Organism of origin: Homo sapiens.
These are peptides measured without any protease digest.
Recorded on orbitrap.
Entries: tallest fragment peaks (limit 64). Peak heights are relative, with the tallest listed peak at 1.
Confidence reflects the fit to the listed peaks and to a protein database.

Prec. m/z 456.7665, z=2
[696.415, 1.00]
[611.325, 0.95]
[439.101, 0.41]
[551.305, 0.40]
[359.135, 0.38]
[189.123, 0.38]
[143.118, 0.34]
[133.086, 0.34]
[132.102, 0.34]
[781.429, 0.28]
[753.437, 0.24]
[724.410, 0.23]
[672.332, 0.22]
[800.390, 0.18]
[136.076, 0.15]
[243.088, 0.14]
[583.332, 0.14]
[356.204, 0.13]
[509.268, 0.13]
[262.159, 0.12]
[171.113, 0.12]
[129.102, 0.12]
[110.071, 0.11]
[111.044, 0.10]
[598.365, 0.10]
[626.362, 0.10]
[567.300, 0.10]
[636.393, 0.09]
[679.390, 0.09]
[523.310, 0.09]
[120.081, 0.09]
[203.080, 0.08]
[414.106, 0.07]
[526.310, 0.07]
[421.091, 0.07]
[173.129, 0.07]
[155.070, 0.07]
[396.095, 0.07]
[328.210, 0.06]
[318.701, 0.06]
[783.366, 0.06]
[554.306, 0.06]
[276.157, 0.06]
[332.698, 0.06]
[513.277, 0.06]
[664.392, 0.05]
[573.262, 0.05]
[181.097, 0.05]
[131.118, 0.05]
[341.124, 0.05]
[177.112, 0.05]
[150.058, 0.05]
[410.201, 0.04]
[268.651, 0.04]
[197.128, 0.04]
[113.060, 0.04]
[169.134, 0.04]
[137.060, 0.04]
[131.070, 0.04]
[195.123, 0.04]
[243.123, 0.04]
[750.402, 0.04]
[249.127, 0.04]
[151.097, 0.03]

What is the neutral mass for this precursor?
Taking the proton mass 1.00728 off the m/z and then multiplying by 2 gives 911.518 Da.

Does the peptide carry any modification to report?
No, none to report.

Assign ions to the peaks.
132.102 (y1); 171.113 (y2-H2O); 189.123 (y2); 268.651 (b5-H2O^2+); 328.210 (a3); 356.204 (b3); 526.310 (a5); 554.306 (b5); 583.332 (a6); 611.325 (b6); 696.415 (a7); 724.410 (b7); 753.437 (a8); 781.429 (b8)

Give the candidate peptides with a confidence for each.
1. RQAPTGLGL, confident, 99%